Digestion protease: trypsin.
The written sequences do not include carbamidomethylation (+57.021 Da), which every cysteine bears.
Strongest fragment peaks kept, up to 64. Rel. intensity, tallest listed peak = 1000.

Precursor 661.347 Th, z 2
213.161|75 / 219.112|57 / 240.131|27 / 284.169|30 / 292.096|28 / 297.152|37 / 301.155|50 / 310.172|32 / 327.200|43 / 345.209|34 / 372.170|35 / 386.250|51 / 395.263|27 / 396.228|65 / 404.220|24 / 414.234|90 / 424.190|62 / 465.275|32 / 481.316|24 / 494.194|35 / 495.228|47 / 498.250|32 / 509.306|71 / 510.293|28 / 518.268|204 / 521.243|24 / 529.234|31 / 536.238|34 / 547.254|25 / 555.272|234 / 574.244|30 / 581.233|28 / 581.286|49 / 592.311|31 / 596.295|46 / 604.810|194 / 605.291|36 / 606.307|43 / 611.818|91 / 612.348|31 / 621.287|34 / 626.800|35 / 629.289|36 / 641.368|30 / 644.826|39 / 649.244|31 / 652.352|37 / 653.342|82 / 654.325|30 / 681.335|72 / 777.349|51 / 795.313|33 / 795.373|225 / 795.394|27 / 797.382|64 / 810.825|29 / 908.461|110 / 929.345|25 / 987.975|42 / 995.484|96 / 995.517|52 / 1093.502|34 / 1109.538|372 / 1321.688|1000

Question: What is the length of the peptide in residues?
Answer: The peptide has 11 residues.

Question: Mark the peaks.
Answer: 1321.69 [precursor]; 1109.54 [y9]; 555.27 [y9²⁺]; 795.37 [y6]; 518.27 [y4]; 604.81 [y10²⁺]; 908.46 [y7]; 995.48 [y8]; 414.23 [b4]; 213.16 [b2]; 681.34 [y5]; 509.31 [b5-H2O]; 396.23 [b4-H2O]; 596.30 [y10-NH3²⁺]; 327.20 [b3]; 652.35 [precursor-H2O²⁺]; 310.17 [b3-NH3]; 498.25 [y8²⁺]; 641.37 [b6]; 284.17 [y2]; 510.29 [b5-NH3]

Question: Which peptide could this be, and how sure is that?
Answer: IVNSINYSFHK
Confidence in the match: 99%

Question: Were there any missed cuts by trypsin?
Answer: Count: 0.

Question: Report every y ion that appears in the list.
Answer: y2, y4, y5, y6, y7, y8, y9 and y10.

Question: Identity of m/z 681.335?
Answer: The ion y5 accounts for m/z 681.335: the last 5 residues (YSFHK), charge 1+.

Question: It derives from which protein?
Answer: Very-long-chain 3-oxoacyl-CoA reductase (IFA38, P38286), residues 320 to 330.